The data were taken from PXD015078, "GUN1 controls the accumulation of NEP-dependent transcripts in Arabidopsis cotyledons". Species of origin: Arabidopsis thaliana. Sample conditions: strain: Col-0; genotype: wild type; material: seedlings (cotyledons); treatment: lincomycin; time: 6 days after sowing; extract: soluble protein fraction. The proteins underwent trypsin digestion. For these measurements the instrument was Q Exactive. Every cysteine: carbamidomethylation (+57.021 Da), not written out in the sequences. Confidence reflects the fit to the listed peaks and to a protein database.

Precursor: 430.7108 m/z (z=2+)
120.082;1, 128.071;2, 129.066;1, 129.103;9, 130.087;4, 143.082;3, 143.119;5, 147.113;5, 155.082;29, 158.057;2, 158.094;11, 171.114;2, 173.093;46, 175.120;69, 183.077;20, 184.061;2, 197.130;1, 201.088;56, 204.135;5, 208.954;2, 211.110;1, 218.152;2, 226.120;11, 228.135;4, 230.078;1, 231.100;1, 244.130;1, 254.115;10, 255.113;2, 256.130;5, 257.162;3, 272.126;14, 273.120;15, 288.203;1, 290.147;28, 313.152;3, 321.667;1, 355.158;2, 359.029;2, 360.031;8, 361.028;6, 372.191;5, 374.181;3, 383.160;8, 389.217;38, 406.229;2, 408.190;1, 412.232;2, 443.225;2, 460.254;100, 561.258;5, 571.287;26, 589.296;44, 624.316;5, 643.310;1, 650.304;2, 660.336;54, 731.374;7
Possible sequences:
  EAAEAVDR (secure, 99%)
Molecular formula: C34H57N11O15
Mass error: +4.0 ppm
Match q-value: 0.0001
Order not shown by the fragments: none
Assigned peaks: 143.082: AA internal; 143.119: AV-CO internal; 158.094: y1-NH3; 171.114: AV internal; 173.093: a2; 175.120: y1; 183.077: b2-H2O; 201.088: b2; 244.130: a3; 254.115: b3-H2O; 272.126: b3; 273.120: y2-NH3; 290.147: y2; 321.667: y6-H2O++; 372.191: y3-NH3; 383.160: b4-H2O; 389.217: y3; 443.225: y4-NH3; 460.254: y4; 571.287: y5-H2O; 589.296: y5; 643.310: y6-NH3; 660.336: y6; 731.374: y7